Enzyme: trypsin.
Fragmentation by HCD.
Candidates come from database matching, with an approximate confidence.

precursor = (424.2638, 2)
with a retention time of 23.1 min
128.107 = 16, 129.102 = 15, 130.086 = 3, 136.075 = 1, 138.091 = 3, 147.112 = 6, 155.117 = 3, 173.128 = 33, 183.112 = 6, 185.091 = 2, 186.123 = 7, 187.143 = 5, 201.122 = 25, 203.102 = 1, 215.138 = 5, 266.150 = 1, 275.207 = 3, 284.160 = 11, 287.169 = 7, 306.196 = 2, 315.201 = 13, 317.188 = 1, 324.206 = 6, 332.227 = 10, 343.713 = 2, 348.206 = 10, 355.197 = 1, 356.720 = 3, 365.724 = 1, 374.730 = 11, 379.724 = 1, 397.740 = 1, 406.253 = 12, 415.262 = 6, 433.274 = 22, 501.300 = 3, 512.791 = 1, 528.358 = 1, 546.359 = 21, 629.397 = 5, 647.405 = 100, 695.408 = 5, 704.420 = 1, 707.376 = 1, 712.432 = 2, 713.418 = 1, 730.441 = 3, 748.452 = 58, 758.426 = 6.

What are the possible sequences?
VTTLTGKK, confident, 99%

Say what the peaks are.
{"129.102": "y(1)-H2O", "130.086": "y(1)-NH3", "147.112": "y(1)", "173.128": "a(2)", "183.112": "b(2)-H2O", "185.091": "internal-TT-H2O", "186.123": "internal-GK", "187.143": "internal-TL-CO", "201.122": "b(2)", "203.102": "internal-TT", "215.138": "internal-TL", "275.207": "y(2)", "284.160": "b(3)-H2O", "287.169": "internal-TGK", "315.201": "y(3)-NH3", "324.206": "y(6)^2+", "332.227": "y(3)", "365.724": "y(7)-H2O^2+", "374.730": "y(7)^2+", "415.262": "y(4)-H2O", "433.274": "y(4)", "546.359": "y(5)", "629.397": "y(6)-H2O", "647.405": "y(6)", "730.441": "y(7)-H2O", "748.452": "y(7)"}

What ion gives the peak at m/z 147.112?
The peak at m/z 147.112 comes from y(1), that is, the last residue (K), charge 1+.